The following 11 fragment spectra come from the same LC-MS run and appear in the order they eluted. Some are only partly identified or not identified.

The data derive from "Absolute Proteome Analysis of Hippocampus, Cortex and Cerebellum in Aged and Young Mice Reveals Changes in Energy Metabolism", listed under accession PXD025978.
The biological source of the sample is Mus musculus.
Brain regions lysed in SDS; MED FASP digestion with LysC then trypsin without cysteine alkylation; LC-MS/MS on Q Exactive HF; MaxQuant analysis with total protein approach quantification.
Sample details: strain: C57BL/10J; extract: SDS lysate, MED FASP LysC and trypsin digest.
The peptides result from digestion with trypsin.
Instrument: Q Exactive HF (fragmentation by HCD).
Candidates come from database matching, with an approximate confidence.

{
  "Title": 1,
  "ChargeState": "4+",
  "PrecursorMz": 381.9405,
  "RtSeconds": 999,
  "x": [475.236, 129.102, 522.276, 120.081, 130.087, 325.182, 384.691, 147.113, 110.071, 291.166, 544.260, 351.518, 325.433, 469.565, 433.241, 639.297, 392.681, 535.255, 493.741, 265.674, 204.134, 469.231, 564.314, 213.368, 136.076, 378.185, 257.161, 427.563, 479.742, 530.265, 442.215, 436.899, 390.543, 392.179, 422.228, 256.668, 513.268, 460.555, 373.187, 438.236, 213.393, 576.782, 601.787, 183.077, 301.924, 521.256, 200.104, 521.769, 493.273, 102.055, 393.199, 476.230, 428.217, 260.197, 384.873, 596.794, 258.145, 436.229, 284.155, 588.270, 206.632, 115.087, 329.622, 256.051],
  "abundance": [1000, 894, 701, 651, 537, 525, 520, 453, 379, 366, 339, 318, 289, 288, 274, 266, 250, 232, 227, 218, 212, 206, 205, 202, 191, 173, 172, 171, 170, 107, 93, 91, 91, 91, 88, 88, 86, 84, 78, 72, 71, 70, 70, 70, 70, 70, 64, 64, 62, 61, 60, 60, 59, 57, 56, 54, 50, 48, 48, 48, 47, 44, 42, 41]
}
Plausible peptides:
* TN(deam)RSPTRGSEFSGK: probable
Matched peaks: 147.113 y1, 204.134 y2, 291.166 y3, 438.236 y4, 576.782 y11++, 436.899 y12+++, 475.236 y13+++, 373.187 b3, 436.229 b8++, 479.742 b9++, 544.260 b10++, 129.102 y1-H2O, 130.087 y1-NH3, 476.230 y9-NH3++, 535.255 b10-H2O++, 102.055 Imm-E, 120.081 Imm-F

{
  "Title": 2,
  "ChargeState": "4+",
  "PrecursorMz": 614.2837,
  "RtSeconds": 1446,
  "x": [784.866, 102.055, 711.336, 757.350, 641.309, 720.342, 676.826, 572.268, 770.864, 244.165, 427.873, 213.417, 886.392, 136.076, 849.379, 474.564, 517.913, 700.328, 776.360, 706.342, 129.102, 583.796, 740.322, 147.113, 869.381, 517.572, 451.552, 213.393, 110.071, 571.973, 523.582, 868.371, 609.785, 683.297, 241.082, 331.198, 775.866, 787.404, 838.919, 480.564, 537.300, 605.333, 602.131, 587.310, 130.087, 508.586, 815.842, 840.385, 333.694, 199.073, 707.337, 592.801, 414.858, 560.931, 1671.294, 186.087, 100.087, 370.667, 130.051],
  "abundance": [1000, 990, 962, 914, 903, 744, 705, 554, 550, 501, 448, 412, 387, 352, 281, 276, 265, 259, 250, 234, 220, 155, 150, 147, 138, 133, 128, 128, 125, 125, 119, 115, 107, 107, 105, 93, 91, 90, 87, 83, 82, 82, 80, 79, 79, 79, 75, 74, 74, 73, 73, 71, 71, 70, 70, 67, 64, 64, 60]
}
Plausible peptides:
* TRWLHSGRGDDASEEGQN(-nh3)GSSPK: favoured
Matched peaks: 147.113 y1, 244.165 y2, 331.198 y3, 572.268 y6, 700.328 y7, 757.350 y8, 886.392 y9, 583.796 b10++, 641.309 b11++, 427.873 b11+++, 676.826 b12++, 451.552 b12+++, 720.342 b13++, 480.564 b13+++, 784.866 b14++, 523.582 b14+++, 849.379 b15++, 129.102 y1-H2O, 130.087 y1-NH3, 683.297 y7-NH3, 740.322 y8-NH3, 370.667 y8-NH3++, 711.336 b13-H2O++, 775.866 b14-H2O++, 776.360 b14-NH3++, 840.385 b15-H2O++, 869.381 b16-NH3++, 609.785 precursor-H2O++++, 186.087 internal-GQ, 102.055 Imm-E, 110.071 Imm-H

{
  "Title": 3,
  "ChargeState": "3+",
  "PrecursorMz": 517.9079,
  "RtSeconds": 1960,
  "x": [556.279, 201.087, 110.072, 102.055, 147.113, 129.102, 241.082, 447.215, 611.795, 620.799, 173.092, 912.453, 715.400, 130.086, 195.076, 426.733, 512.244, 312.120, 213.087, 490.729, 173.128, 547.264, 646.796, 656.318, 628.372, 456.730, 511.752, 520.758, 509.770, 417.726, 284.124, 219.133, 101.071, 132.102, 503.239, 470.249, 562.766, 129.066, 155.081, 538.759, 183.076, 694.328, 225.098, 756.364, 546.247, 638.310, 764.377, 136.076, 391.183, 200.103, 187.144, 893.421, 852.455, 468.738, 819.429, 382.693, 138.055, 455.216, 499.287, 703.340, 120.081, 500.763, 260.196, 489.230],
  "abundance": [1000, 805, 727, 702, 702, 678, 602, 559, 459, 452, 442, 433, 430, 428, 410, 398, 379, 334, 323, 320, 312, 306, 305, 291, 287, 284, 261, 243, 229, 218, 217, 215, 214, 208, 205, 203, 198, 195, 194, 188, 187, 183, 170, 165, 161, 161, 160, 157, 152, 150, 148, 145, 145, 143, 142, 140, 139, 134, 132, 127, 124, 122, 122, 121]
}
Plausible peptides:
* EE(-h2o)AEAQGVRDHESL: uncertain
* E(-h2o)EAEAQGVRDHESL: uncertain
* EEAE(-h2o)AQGVRDHESL: outside chance
Same sequence; the site is what is uncertain.
Matched peaks (top candidate): 132.102 y1, 219.133 y2, 756.364 y6, 912.453 y8, 456.730 y8++, 520.758 y9++, 556.279 y10++, 620.799 y11++, 656.318 y12++, 241.082 b2, 312.120 b3, 511.752 y9-H2O++, 512.244 y9-NH3++, 611.795 y11-H2O++, 102.055 a1, 213.087 a2, 284.124 a3, 155.081 internal-E(-h2o)A-CO, 173.092 internal-AE-CO, 183.076 internal-E(-h2o)A, 200.103 internal-AQ, 201.087 internal-AE, 101.071 Imm-Q, 110.072 Imm-H

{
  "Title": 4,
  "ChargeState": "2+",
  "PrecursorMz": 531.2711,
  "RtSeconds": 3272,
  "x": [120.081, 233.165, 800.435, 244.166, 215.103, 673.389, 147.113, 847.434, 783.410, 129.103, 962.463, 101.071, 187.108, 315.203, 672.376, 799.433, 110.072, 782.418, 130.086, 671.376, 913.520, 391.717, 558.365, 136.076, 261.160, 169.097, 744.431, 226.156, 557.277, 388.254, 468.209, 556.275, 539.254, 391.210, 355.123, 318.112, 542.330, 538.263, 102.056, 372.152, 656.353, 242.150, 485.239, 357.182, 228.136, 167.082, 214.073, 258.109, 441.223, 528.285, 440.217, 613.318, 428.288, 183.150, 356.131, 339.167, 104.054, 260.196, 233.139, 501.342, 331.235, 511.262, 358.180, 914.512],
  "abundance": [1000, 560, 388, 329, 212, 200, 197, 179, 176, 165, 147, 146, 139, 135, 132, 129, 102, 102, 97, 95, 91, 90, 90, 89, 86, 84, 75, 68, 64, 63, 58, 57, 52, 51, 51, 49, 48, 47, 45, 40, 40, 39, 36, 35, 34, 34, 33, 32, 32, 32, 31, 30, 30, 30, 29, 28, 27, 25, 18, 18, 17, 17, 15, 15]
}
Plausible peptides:
* VDCAN(deam)GIGALK: secure
Matched peaks: 147.113 y1, 260.196 y2, 331.235 y3, 388.254 y4, 501.342 y5, 558.365 y6, 673.389 y7, 744.431 y8, 847.434 y9, 962.463 y10, 215.103 b2, 318.112 b3, 129.103 y1-H2O, 130.086 y1-NH3, 187.108 a2, 228.136 internal-GIG, 242.150 internal-IGA

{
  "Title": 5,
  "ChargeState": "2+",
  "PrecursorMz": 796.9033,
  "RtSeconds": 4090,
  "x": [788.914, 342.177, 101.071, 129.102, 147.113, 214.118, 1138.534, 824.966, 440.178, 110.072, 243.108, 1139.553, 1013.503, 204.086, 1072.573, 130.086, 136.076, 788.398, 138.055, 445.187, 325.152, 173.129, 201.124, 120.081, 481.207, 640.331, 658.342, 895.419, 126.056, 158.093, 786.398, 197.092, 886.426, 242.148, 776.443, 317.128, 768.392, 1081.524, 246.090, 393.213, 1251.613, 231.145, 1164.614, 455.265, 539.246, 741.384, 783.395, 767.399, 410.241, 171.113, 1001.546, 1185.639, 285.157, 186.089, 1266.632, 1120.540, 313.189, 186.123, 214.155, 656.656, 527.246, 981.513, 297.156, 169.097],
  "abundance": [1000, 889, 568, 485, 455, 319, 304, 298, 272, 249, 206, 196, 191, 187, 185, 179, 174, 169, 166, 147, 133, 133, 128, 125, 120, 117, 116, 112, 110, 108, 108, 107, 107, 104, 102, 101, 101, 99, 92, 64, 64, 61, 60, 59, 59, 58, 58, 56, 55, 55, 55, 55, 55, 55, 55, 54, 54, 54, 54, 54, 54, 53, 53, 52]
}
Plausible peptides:
* VNQIGSVTEAIQAC(diox)K: probable
Matched peaks: 147.113 y1, 481.207 y4, 895.419 y8, 1081.524 y10, 1138.534 y11, 1251.613 y12, 214.118 b2, 342.177 b3, 455.265 b4, 129.102 y1-H2O, 130.086 y1-NH3, 197.092 b2-NH3, 325.152 b3-NH3, 186.123 a2, 313.189 internal-AIQ, 101.071 Imm-Q

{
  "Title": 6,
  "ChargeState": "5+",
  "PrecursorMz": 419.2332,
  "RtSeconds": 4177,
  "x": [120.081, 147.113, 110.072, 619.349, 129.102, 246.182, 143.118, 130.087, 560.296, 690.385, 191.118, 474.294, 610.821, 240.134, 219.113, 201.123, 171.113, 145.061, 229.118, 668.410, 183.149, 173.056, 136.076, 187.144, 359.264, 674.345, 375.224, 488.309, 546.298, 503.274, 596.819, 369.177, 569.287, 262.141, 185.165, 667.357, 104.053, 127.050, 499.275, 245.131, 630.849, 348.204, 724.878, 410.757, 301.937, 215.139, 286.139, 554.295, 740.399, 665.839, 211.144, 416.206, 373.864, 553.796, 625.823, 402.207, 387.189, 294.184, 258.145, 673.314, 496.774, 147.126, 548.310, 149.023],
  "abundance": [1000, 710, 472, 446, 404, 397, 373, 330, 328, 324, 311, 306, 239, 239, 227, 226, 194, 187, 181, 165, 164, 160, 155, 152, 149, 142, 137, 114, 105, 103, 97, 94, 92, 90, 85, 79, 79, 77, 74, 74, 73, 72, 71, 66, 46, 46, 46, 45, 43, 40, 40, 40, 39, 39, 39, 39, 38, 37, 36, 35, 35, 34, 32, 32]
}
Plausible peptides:
* N(deam)GLTPLHVAVHHNNLDIVK: probable
Matched peaks: 147.113 y1, 246.182 y2, 359.264 y3, 474.294 y4, 499.275 y13+++, 173.056 b2, 286.139 b3, 387.189 b4, 129.102 y1-H2O, 130.087 y1-NH3, 369.177 b4-H2O, 145.061 a2, 258.145 a3, 348.204 internal-PLH, 110.072 Imm-H

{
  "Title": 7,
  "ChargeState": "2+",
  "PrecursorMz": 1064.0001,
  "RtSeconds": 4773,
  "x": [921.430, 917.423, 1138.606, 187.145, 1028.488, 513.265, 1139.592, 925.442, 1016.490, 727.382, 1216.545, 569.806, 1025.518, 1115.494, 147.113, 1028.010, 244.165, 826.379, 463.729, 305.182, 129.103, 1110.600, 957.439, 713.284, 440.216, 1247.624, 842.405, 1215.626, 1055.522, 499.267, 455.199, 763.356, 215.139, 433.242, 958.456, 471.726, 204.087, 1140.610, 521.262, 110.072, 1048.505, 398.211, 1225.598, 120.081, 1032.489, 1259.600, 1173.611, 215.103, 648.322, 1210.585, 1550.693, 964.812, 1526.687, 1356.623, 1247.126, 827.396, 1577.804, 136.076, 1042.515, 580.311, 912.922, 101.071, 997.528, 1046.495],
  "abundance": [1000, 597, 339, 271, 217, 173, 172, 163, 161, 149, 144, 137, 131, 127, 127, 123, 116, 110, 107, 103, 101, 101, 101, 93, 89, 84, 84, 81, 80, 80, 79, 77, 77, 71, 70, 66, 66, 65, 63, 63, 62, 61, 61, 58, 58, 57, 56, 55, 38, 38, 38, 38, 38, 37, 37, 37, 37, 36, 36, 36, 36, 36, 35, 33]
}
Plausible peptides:
* DVAPPMEEEIVPGN(deam)DTTSPK: favoured
Matched peaks: 147.113 y1, 244.165 y2, 648.322 y6, 763.356 y7, 917.423 y9, 1016.490 y10, 921.430 y17++, 215.103 b2, 1210.585 b11, 129.103 y1-H2O, 912.922 y17-NH3++, 455.199 internal-PPME, 713.284 internal-PPMEEE

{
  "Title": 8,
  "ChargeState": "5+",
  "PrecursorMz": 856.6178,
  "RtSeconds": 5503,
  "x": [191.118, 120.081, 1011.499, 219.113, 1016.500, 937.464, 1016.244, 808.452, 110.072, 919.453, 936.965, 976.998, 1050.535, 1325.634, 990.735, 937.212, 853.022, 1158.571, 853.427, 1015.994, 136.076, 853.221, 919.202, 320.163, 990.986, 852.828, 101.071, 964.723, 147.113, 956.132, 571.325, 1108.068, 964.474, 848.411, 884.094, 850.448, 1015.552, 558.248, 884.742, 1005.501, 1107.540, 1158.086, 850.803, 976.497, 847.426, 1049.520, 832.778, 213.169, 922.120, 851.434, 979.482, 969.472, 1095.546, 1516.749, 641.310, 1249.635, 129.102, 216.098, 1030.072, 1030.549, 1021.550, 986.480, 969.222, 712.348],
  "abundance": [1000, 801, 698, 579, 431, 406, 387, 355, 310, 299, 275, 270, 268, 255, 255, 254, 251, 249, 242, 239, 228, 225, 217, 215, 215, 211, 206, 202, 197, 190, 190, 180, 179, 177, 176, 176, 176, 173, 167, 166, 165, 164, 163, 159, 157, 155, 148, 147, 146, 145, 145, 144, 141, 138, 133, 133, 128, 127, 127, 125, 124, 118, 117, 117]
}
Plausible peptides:
* AFTSQASATMHLPATIGDYTDFYSSRQHATNVGIMFRGK with an M+1 precursor: probable
Matched peaks: 147.113 y1, 808.452 y7, 1021.550 y9, 976.497 y17++, 1107.540 y19++, 1158.086 y20++, 1325.634 y23++, 884.094 y23+++, 1516.749 y27++, 1011.499 y27+++, 219.113 b2, 320.163 b3, 129.102 y1-H2O, 558.248 b11-H2O++, 191.118 a2, 852.828 precursor-H2O^5, 853.022 precursor-NH3^5, 216.098 internal-SQ, 101.071 Imm-Q, 110.072 Imm-H, 120.081 Imm-F, 136.076 Imm-Y, 853.221 precursor-NH3^5 isotope, 853.427 precursor-NH3^5 2nd isotope, 976.998 y17++ isotope

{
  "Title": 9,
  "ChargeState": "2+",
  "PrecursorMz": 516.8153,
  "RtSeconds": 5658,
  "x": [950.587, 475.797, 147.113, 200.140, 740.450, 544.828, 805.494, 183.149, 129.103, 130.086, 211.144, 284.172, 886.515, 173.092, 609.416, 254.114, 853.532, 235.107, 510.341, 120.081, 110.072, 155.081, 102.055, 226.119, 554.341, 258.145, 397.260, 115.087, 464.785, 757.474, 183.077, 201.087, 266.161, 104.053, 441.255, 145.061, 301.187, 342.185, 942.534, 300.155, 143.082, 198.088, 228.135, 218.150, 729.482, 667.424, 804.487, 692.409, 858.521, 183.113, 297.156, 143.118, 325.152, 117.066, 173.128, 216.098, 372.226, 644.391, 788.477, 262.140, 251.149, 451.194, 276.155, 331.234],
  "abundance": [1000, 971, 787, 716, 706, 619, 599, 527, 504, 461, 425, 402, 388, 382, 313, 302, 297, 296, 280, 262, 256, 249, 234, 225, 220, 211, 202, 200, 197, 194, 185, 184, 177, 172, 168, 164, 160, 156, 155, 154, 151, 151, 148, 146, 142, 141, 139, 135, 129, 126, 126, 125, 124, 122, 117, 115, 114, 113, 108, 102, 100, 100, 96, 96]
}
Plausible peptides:
* NIIRFLEK: secure
Matched peaks: 147.113 y1, 276.155 y2, 692.409 y5, 805.494 y6, 228.135 b2, 644.391 b5, 757.474 b6, 886.515 b7, 129.103 y1-H2O, 130.086 y1-NH3, 258.145 y2-H2O, 740.450 b6-NH3, 200.140 a2, 729.482 a6, 858.521 a7, 102.055 Imm-E, 120.081 Imm-F

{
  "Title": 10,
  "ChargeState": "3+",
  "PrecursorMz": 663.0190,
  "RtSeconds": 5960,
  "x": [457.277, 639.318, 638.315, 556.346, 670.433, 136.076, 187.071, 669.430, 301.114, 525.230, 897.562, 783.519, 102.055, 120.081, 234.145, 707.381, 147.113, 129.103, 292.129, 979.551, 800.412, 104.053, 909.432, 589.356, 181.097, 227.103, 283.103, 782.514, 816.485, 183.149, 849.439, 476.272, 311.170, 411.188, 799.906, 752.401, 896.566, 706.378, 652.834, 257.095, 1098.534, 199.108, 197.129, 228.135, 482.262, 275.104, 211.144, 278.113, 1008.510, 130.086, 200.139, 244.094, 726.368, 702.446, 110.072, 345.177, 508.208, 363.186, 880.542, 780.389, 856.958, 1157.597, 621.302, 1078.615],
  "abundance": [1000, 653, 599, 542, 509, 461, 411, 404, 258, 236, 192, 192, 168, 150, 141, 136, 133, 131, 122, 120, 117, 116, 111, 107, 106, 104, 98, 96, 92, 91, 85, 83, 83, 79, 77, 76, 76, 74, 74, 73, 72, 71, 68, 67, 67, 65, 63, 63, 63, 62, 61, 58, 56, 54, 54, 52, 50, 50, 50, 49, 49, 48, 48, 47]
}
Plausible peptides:
* PLPGATNEEVYNIILESK: secure
Matched peaks: 147.113 y1, 234.145 y2, 363.186 y3, 476.272 y4, 589.356 y5, 702.446 y6, 816.485 y7, 979.551 y8, 1078.615 y9, 211.144 b2, 780.389 b8, 909.432 b9, 1008.510 b10, 129.103 y1-H2O, 130.086 y1-NH3, 345.177 y3-H2O, 183.149 a2, 102.055 Imm-E, 136.076 Imm-Y

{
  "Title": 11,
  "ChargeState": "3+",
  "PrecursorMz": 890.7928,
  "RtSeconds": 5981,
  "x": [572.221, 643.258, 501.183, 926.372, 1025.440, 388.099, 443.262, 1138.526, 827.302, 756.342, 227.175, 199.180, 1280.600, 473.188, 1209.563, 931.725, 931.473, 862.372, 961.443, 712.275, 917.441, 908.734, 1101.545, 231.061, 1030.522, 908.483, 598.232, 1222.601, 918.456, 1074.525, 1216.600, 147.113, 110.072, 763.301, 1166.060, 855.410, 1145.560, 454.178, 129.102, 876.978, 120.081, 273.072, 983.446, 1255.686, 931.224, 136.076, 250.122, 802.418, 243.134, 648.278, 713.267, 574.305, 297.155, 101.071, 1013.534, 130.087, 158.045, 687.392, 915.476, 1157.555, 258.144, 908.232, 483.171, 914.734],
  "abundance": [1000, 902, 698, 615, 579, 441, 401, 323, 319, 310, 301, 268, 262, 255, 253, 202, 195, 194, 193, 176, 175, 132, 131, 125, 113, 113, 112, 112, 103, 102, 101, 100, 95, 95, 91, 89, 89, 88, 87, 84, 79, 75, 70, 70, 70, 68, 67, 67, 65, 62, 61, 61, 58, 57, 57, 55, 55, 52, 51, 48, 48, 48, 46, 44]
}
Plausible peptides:
* LLIEMEQRLEQ(deam)GQAIDDLMPAQK: uncertain
* LLIEMEQRLEQGQAIDDLMPAQK with an M+1 precursor: outside chance
* LLIEMEQRLEQGQ(deam)AIDDLMPAQK: outside chance
Matched peaks (top candidate): 147.113 y1, 443.262 y4, 574.305 y5, 687.392 y6, 802.418 y7, 917.441 y8, 1030.522 y9, 1101.545 y10, 1166.060 y20++, 1222.601 y21++, 227.175 b2, 1013.534 b8, 1255.686 b10, 129.102 y1-H2O, 130.087 y1-NH3, 258.144 y2-NH3, 1157.555 y20-NH3++, 199.180 a2, 101.071 Imm-Q